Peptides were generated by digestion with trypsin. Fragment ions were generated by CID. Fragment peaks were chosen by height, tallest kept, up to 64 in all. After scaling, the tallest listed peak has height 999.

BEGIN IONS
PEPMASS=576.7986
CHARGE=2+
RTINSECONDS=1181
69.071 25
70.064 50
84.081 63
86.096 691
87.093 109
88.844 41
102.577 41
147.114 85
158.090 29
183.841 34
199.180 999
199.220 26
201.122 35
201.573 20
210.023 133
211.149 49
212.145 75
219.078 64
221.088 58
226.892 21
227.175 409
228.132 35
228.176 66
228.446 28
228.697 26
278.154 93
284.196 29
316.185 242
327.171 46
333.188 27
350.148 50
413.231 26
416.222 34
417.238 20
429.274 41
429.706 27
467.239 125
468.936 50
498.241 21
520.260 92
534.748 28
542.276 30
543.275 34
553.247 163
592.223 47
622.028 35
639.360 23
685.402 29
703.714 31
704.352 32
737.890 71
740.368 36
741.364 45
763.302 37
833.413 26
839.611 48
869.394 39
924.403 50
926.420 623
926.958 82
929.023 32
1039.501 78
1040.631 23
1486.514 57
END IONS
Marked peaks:
147.114 → y_1
278.154 → y_2
498.241 → y_4
740.368 → y_6
869.394 → y_7
926.420 → y_8
1039.501 → y_9
520.260 → y_9 2+
227.175 → b_2
284.196 → b_3
542.276 → b_5
199.180 → a_2
84.081 → immonium K-NH3
86.096 → immonium L/I
Candidate: ILGEELGYMK [99%]
Mods: none | Calculated mass: 1151.5896 Da | Backbone bonds with an ion: 8 of 9 | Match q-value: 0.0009 | Measured neutral mass: 1151.583 Da | Order taken from the database: G7-Y8